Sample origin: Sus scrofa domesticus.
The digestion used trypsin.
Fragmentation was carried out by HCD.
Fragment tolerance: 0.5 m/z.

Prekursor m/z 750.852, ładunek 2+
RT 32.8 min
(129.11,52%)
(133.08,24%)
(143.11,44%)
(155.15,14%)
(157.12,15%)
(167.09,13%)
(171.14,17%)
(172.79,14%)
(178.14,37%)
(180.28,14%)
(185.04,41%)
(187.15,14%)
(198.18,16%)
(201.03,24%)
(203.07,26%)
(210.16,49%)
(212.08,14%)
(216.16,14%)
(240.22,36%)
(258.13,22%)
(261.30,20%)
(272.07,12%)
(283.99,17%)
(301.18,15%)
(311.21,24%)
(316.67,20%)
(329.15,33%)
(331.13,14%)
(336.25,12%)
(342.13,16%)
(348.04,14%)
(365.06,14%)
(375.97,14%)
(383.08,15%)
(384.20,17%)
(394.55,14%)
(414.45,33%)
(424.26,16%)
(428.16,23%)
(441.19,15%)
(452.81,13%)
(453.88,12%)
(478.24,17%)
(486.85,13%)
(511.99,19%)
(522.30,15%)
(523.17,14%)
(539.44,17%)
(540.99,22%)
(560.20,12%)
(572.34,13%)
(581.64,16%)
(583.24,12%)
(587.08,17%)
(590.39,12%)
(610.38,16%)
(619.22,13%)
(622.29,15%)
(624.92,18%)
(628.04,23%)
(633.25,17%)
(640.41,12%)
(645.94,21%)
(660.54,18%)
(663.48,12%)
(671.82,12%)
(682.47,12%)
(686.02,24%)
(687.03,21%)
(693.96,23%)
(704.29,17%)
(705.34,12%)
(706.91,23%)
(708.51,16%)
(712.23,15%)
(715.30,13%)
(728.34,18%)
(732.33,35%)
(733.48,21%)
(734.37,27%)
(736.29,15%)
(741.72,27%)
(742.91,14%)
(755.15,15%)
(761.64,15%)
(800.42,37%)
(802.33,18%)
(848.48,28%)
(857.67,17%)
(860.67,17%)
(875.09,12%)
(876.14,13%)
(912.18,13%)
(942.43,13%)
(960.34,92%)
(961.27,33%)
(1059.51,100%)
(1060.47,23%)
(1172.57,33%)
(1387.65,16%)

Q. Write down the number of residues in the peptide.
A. 14 amino acid residues.

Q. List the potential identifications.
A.
1. LGSALVC[Carbamidomethyl]TC[Carbamidomethyl]YGGSR: 99%

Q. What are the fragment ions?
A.
m/z 539.44: y5+
m/z 800.42: y7+
m/z 960.34: y8+
m/z 1059.51: y9+
m/z 1172.57: y10+
m/z 622.29: y11++
m/z 1387.65: y13+
m/z 171.14: b2+
m/z 258.13: b3+
m/z 329.15: b4+
m/z 157.12: y1-H2O+
m/z 522.30: y5-NH3+
m/z 942.43: y8-H2O+
m/z 240.22: b3-H2O+
m/z 311.21: b4-H2O+
m/z 424.26: b5-H2O+
m/z 143.11: a2+
m/z 301.18: a4+ or y3-H2O+
m/z 961.27: y8+ isotope
m/z 1060.47: y9+ isotope

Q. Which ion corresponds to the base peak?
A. That's y9+ at m/z 1059.51, in other words the last 9 residues (VCTCYGGSR), charge 1+.